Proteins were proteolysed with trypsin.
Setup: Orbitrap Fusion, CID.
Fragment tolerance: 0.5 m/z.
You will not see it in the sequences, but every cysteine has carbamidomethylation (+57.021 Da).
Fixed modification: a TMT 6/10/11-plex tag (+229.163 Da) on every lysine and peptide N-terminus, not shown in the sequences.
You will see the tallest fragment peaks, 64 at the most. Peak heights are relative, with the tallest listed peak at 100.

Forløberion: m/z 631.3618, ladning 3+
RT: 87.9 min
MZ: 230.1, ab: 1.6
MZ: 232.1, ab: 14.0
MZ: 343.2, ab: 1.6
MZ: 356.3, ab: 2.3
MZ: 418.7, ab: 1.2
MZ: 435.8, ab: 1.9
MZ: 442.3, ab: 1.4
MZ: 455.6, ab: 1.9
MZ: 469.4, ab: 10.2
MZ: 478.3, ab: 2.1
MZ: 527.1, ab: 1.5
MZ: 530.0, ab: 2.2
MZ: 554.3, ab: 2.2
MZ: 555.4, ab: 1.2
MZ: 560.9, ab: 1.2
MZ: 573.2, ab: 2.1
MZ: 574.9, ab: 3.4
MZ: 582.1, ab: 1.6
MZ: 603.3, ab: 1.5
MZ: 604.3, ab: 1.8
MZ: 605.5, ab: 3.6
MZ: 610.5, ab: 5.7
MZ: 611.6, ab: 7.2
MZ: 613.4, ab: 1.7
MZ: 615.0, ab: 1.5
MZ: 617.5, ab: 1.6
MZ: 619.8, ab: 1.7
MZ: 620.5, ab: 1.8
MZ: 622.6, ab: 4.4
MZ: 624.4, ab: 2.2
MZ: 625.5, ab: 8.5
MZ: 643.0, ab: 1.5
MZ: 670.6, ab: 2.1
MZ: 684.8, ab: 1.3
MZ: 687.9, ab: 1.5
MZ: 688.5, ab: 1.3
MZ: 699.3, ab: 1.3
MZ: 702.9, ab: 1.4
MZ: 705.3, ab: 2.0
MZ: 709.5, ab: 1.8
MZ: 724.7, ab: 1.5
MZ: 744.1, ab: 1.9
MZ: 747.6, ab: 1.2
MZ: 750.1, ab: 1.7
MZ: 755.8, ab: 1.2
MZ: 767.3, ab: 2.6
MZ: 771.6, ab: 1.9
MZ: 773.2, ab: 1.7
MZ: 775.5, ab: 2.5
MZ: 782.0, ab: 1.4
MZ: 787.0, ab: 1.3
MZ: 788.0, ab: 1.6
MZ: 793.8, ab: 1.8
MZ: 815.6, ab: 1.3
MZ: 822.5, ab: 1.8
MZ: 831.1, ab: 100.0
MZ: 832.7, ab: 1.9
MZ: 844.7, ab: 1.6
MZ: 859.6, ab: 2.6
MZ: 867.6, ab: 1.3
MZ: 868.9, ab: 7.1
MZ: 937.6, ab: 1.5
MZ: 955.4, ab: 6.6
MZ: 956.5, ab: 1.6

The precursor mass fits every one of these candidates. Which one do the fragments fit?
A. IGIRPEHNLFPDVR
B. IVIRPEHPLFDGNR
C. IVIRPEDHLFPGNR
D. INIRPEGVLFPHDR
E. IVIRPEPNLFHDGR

E
Number of matched b and y ions: 3 for A, 11 for B, 12 for C, 6 for D and 16 for E.

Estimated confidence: 99%
What each peak is: y2 232.1, b6++ or y8-H2O++ 469.4, y8++ 478.3, b8++ 574.9, b9-H2O++ 622.6, p-H2O+++ 625.5, y13++ 775.5, b12++ 831.1, b13++ 859.6, y8 955.4, y8 isotope 956.5